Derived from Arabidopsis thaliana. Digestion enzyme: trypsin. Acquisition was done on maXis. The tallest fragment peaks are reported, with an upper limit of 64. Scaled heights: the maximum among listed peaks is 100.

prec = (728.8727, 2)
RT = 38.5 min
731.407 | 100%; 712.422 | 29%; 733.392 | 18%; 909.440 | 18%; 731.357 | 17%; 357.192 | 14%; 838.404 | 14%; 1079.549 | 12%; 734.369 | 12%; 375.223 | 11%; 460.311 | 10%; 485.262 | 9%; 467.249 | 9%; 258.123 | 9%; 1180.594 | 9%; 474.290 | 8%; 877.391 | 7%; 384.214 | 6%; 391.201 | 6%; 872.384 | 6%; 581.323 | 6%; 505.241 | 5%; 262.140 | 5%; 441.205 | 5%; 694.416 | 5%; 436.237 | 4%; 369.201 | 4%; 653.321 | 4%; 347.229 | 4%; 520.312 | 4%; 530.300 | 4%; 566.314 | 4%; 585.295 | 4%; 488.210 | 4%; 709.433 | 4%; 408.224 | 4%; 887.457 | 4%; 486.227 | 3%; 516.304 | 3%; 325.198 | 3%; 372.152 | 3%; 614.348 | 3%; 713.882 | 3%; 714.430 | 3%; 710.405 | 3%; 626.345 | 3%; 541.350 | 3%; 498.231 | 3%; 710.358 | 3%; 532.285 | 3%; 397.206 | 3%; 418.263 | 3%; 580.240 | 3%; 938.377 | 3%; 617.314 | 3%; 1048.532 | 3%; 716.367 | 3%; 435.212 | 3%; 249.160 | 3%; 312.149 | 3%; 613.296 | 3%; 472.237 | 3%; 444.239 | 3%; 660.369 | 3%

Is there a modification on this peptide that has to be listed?
Modifications to report: none.

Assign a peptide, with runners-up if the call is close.
LYTGIANASEVYR
Conf.: 0.99
Other contenders: -

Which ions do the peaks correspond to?
249.160 a2
530.300 b5-H2O
653.321 y5
716.367 b7-NH3
733.392 b7
838.404 y7
909.440 y8
1079.549 y10
1180.594 y11

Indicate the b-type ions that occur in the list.
b7.

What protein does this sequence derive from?
Pentatricopeptide repeat-containing protein At4g01990, mitochondrial (At4g01990, Q93WC5), residues 290 to 302; number of other genes with the same peptide: 1.

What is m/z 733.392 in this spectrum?
It is b7 at m/z 733.392: the first 7 residues (LYTGIAN), charge 1+.

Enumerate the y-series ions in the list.
y5, y7, y8, y10 and y11.